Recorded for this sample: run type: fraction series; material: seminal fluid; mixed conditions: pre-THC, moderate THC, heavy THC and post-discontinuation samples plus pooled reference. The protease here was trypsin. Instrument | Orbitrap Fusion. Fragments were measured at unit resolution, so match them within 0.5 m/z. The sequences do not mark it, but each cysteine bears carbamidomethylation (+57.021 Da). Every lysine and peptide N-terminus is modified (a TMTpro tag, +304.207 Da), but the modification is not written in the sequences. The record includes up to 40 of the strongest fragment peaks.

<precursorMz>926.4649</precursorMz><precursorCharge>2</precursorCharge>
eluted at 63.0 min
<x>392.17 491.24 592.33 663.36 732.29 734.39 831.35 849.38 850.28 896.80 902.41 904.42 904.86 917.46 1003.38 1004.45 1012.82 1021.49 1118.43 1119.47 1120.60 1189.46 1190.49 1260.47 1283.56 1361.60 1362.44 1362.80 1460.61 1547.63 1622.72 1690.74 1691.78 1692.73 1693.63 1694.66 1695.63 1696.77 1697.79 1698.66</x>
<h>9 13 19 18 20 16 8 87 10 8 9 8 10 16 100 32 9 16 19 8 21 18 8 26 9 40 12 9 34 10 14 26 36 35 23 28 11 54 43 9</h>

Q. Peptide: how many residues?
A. Peptide length = 14 residues.

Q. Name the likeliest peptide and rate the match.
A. SVTAADTAVYYCAR
Probability correct: 0.99

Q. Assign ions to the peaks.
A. [(1003.38, "y8"), (849.38, "b6"), (1361.60, "y12"), (1460.61, "y13"), (1004.45, "y8 isotope"), (1260.47, "y11"), (1120.60, "b9"), (732.29, "y5"), (1118.43, "y9"), (592.33, "b3"), (1189.46, "y10"), (663.36, "b4"), (1021.49, "b8"), (734.39, "b5"), (917.46, "prec-H2O 2+"), (491.24, "b2"), (1362.44, "y12 isotope"), (850.28, "b6 isotope"), (392.17, "b1"), (1283.56, "b10"), (902.41, "y7"), (1190.49, "y10 isotope"), (831.35, "y6 or b6-H2O"), (1119.47, "y9 isotope")]

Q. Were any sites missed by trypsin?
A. No.

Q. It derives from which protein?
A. Ig-like domain-containing protein (LOC106999628, A0A5F7ZS87), residues 112 to 125 (not unique: other genes encoding it, 22).

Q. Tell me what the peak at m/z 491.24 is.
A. The identity of the m/z 491.24 peak is b2: the first 2 residues (SV), charge 1+.

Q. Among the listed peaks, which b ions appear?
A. b1, b2, b3, b4, b5, b6, b8, b9 and b10.